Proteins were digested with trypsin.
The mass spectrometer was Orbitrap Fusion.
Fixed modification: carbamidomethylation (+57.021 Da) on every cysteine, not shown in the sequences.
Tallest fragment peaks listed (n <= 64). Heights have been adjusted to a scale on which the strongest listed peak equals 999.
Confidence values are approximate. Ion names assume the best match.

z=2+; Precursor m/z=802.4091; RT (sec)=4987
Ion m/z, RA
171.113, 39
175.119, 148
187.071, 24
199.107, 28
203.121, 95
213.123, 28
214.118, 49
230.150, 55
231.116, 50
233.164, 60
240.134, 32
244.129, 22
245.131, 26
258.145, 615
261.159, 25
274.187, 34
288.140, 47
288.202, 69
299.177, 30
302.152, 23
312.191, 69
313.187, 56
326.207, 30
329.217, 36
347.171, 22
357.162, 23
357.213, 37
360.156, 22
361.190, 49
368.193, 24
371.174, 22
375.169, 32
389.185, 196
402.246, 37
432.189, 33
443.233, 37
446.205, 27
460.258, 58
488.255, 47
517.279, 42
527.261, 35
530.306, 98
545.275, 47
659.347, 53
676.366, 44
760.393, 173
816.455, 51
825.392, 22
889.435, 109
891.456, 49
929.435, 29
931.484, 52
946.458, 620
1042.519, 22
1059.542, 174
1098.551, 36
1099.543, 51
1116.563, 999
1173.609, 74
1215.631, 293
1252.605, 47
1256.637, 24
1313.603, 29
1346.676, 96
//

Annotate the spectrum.
175.119 = y1 +R | 274.187 = y2 +V | 402.246 = y3 +Q | 530.306 = y4 +Q | 659.347 = y5 +E | 760.393 = y6 +T | 889.435 = y7 +E | 946.458 = y8 +G | 1059.542 = y9 +L | 1116.563 = y10 +G | 1215.631 = y11 +V | 1346.676 = y12 +M | 258.145 = b3 +SGI | 389.185 = b4 +M | 488.255 = b5 +V | 545.275 = b6 +G | 929.435 = y8-NH3 | 1042.519 = y9-NH3 | 1098.551 = y10-H2O | 1099.543 = y10-NH3 | 240.134 = b3-H2O | 371.174 = b4-H2O | 527.261 = b6-H2O | 1313.603 = b13-NH3 | 230.150 = a3 | 361.190 = a4 | 460.258 = a5 | 517.279 = a6 | 171.113 = int(GI) | 187.071 = int(GE) | 203.121 = int(MV-CO) | 231.116 = int(MV) | 245.131 = int(IM) | 288.140 = int(MVG) | 302.152 = int(GIM)

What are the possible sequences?
SGIMVGLGETEQQVR
Match confidence: firm

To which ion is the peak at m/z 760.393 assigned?
The ion observed at m/z 760.393 is y6. It represents the last 6 residues (TEQQVR), charge 1+.

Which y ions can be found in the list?
y1, y2, y3, y4, y5, y6, y7, y8, y9, y10, y11 and y12.